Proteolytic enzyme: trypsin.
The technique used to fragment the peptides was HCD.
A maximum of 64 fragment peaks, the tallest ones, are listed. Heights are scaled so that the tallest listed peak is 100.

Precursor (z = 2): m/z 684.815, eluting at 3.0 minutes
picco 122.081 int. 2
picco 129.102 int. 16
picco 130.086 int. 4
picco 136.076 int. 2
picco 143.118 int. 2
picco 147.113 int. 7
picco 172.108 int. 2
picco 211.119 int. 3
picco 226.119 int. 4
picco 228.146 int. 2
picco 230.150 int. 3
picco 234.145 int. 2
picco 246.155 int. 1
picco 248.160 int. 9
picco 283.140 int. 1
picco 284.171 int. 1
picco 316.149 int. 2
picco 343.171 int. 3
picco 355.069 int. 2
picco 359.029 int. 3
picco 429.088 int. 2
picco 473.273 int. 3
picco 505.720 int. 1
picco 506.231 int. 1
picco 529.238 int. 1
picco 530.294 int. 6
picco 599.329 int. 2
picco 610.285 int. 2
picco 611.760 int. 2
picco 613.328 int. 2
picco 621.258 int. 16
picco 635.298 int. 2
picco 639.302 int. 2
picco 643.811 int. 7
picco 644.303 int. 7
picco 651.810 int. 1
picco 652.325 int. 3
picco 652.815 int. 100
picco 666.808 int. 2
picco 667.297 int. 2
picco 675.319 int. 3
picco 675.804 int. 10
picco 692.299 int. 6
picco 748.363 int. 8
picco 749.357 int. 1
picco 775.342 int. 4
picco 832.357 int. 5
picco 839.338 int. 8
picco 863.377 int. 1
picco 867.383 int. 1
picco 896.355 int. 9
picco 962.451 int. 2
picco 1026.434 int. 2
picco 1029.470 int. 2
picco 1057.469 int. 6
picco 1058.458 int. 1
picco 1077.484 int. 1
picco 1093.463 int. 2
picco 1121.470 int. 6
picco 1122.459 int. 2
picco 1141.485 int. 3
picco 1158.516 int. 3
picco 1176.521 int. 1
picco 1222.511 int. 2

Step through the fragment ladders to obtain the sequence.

For the precursor at m/z 684.815 in charge state 2+, the neutral mass is 1367.615 Da.

y series read C-terminus first; origin at water plus a proton (19.018):
y1 147.113: +128.095 = K
y2 248.160: +101.047 = T
y4 473.273: +225.113 = a gap (could be P + Q, in either order)
y5 530.294: +57.021 = G
y7 748.363: +218.069 = a gap (could be A + M(+15.99), or M + S, in either order)
y8 863.377: +115.014 = D
y10 1141.485: +278.108 = a gap (could be D + Y, or F + M, in either order)
Going from the last y ion to the whole peptide (MH+): 227.14 = a gap (could be A + R, or L/I + N, or Q + V, in either order)

We read the b series from the N-terminus, starting from a proton (1.007):
b2 228.146: +227.139 = a gap (could be A + R, or L/I + N, or Q + V, in either order)
b3 343.171: +115.025 = D
b4 506.231: +163.060 = Y
b5 621.258: +115.027 = D
b6 692.299: +71.041 = A
b7 839.338: +147.039 = M(+15.99)
b8 896.355: +57.017 = G
b10 1121.470: +225.115 = a gap (could be P + Q, in either order)
b11 1222.511: +101.041 = T
From the final b ion to the full peptide (MH+, water subtracted): 128.10 = K

So far the sequence reads {227.139}DYDAM[+15.9949]G{225.115}TK, with masses in place of the unread parts.

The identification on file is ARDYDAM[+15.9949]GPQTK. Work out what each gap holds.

The gap of 227.139 is AR, calculated 227.138.
The gap of 225.115 is PQ, calculated 225.111.
Its calculated mass is 1367.614 Da, and the precursor gives 1367.615.

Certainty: very strong
Identified fragments:
- 147.113: y1+
- 248.160: y2+
- 473.273: y4+
- 530.294: y5+
- 748.363: y7+
- 863.377: y8+
- 1141.485: y10+
- 228.146: b2+
- 343.171: b3+
- 506.231: b4+
- 621.258: b5+
- 692.299: b6+
- 839.338: b7+
- 896.355: b8+
- 1121.470: b10+
- 1222.511: b11+
- 611.760: b11++
- 129.102: y1-H2O+
- 130.086: y1-NH3+
- 230.150: y2-H2O+
- 613.328: y6-CH4SO+
- 962.451: y9-CH4SO+
- 1077.484: y10-CH4SO+
- 211.119: b2-NH3+
- 775.342: b7-CH4SO+
- 832.357: b8-CH4SO+
- 1057.469: b10-CH4SO+
- 1158.516: b11-CH4SO+
- 652.815: prec-CH4SO++
- 675.804: prec-H2O++
- 283.140: internal GPQ
- 136.076: imm Y